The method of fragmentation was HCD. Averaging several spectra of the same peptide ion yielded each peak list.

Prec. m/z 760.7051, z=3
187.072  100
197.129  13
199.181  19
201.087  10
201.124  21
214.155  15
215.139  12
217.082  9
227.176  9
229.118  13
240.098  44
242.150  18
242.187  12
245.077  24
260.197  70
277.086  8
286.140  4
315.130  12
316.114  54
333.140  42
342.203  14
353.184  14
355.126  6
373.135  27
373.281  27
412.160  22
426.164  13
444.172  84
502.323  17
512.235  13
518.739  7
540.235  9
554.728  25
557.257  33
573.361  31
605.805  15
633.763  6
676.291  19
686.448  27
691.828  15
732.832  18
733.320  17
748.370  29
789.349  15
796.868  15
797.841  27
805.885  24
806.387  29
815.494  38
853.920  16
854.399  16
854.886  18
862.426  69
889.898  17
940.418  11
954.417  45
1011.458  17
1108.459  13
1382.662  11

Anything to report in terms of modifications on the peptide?
Yes (a potassium ion in place of a proton on D7).

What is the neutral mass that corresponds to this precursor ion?
2279.093 Da, from (m/z − 1.00728) × 3.

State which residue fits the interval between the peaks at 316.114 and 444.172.
The residue mass of glutamine (Q) is 128.059, which matches the gap of 128.058.

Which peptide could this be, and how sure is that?
#1 ADEQILDIGDASAQELAEILK and a potassium ion in place of a proton (+37.956 Da), position not fixed by the fragments (high)

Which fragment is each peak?
260.197	y2+
373.281	y3+
502.323	y4+
573.361	y5+
686.448	y6+
815.494	y7+
805.885	y15++
862.426	y16++
187.072	b2+
316.114	b3+
444.172	b4+
557.257	b5+
1108.459	b10+
242.187	y2-H2O+
853.920	y16-NH3++
426.164	b4-H2O+
540.235	b5-NH3+
199.181	IL-CO internal
201.087	AE internal
214.155	QI-CO internal
217.082	DE-CO internal
227.176	IL internal
242.150	QI internal
245.077	DE internal
286.140	IGD internal
355.126	DEQ-H2O internal
373.135	DEQ internal
806.387	y15++ M+1

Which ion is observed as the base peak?
The identity of the m/z 187.072 peak is b2+: the first 2 residues (AD), charge 1+.

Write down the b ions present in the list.
b2, b3, b4, b5 and b10.

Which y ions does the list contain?
y2, y3, y4, y5, y6, y7, y15 and y16.